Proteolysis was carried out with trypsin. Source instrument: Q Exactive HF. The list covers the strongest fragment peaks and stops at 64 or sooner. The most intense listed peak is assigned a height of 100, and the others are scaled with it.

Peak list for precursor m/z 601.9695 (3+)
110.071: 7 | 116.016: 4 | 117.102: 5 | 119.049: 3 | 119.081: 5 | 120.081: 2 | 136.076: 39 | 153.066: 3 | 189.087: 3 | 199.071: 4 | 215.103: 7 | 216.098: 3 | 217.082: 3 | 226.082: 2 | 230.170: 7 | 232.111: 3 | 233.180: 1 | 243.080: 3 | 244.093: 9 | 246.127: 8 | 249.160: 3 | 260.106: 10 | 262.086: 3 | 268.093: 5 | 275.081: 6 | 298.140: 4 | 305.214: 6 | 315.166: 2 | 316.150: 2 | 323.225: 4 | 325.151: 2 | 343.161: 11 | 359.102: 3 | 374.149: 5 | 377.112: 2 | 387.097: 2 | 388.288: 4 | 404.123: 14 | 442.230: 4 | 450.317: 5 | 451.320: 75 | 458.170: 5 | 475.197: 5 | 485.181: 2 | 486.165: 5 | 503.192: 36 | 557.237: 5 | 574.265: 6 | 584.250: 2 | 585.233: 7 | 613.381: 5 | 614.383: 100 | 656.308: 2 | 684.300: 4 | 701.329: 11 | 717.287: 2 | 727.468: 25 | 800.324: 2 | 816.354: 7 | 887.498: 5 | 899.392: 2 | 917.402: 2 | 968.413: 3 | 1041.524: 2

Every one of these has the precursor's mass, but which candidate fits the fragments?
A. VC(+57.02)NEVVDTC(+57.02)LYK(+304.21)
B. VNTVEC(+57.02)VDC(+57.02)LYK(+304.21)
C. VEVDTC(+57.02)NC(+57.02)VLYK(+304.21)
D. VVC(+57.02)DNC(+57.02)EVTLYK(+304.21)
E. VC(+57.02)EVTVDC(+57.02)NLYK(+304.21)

A, VC(+57.02)NEVVDTC(+57.02)LYK(+304.21). Matching the b and y ions to the spectrum gives 10 for A, 6 for B, 3 for C, 3 for D and 4 for E.

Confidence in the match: 99%
Labelled peaks: {"y2": 614.383, "y1": 451.320, "imm. Y": 136.076, "b4": 503.192, "y3": 727.468, "internal C(+57.02)NE": 404.123, "internal NEV": 343.161, "b6": 701.329, "b2": 260.106, "internal NE": 244.093, "b7": 816.354, "b5-NH3": 585.233, "internal VD": 215.103, "tag ion": 305.214, "internal C(+57.02)N": 275.081, "b4-NH3": 486.165, "b3": 374.149, "y4": 887.498, "a4": 475.197, "b6-NH3": 684.300, "internal DT-H2O": 199.071, "internal VDT-H2O": 298.140, "internal NEVV": 442.230, "internal DTC(+57.02)-H2O": 359.102, "internal TC(+57.02)": 262.086, "internal NE-CO": 216.098, "internal DT": 217.082, "internal DT-CO": 189.087, "a2": 232.111, "internal DTC(+57.02)": 377.112, "internal NEV-H2O": 325.151, "b5-H2O": 584.250, "internal NE-H2O": 226.082, "b8-H2O": 899.392, "b8": 917.402, "internal VDT": 316.150, "b4-H2O": 485.181}